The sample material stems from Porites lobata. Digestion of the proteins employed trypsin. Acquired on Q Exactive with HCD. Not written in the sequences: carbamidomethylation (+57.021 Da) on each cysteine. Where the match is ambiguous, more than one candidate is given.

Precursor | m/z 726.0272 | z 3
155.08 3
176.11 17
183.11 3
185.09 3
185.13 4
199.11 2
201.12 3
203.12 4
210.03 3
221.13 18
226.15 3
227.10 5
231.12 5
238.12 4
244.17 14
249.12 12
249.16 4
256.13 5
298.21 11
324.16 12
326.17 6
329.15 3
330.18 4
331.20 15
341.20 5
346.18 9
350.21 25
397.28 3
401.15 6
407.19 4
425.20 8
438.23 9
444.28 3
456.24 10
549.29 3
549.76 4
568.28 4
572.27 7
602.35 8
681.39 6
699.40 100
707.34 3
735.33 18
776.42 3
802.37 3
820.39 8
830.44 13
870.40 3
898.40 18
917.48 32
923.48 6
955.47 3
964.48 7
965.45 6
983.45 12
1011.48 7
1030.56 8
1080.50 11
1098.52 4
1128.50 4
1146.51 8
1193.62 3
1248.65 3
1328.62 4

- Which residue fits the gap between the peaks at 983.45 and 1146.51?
  The peaks are 163.06 apart, matching tyrosine (Y) with residue mass 163.06.

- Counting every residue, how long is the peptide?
  The peptide is 19 residues long.

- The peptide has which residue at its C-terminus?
  It is lysine (K).

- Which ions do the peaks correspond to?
  155.08 = internal PG | 183.11 = internal LS-H2O | 185.09 = internal SP | 199.11 = internal TP | 201.12 = internal LS | 221.13 = a2 | 226.15 = y2-H2O | 227.10 = internal PE | 231.12 = b2-H2O | 238.12 = internal PGT-H2O | 244.17 = y2 | 249.12 = b2 | 256.13 = internal PGT | 324.16 = internal PPE | 331.20 = y3 | 341.20 = y7-H2O(2+) | 346.18 = b3 | 350.21 = y7(2+) | 425.20 = internal TPPE | 444.28 = y4 | 456.24 = internal PGTLS | 572.27 = b5 | 602.35 = y6 | 681.39 = y7-H2O | 699.40 = y7 | 735.33 = internal PPETFY | 802.37 = b7-H2O | 820.39 = b7 | 830.44 = y8 | 917.48 = y9 | 955.47 = y17-H2O(2+) | 964.48 = y17(2+) | 965.45 = b8-H2O | 983.45 = b8 | 1030.56 = y10 | 1128.50 = b9-H2O | 1146.51 = b9 | 1193.62 = y11 | 1328.62 = b11-H2O

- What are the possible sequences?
  FTPPETFYYLSMPGTLSPK (prob. 0.99)
Likely co-fragmented peptide: MVVISPGMDPEVFNLSDSLK/3 at m/z 726.70, with 330.18 = b3 | 549.29 = y5 | 776.42 = y7 | 923.48 = y8 | 1248.65 = y11